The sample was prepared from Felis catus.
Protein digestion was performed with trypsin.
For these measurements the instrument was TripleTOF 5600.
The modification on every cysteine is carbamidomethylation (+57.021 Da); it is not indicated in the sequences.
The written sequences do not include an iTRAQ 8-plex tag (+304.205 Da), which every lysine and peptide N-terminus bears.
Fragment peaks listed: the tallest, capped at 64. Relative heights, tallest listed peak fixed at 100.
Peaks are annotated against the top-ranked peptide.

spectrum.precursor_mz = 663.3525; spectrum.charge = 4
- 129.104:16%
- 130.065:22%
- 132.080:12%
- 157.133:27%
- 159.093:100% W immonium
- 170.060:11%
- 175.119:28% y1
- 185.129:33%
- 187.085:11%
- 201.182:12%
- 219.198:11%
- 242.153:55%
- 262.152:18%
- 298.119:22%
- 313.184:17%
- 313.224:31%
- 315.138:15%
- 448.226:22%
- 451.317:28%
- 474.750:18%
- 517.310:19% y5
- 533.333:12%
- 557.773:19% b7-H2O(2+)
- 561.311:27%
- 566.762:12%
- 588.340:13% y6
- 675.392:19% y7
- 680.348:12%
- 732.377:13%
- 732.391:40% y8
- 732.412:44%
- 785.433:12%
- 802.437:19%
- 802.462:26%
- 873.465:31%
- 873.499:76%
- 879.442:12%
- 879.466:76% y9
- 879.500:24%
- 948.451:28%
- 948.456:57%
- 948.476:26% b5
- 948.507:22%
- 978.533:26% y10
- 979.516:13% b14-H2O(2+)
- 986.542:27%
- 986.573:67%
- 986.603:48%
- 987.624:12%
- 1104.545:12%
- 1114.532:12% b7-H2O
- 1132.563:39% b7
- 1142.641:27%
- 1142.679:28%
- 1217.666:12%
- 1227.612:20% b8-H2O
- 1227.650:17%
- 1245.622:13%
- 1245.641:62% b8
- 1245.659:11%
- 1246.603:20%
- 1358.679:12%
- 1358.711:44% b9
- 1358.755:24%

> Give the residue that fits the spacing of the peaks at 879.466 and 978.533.
Peak-to-peak difference 99.067; matches valine (V), residue mass 99.068.

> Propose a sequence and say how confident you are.
NREEDPSLLWQVFGSATGLAR
ID confidence: firm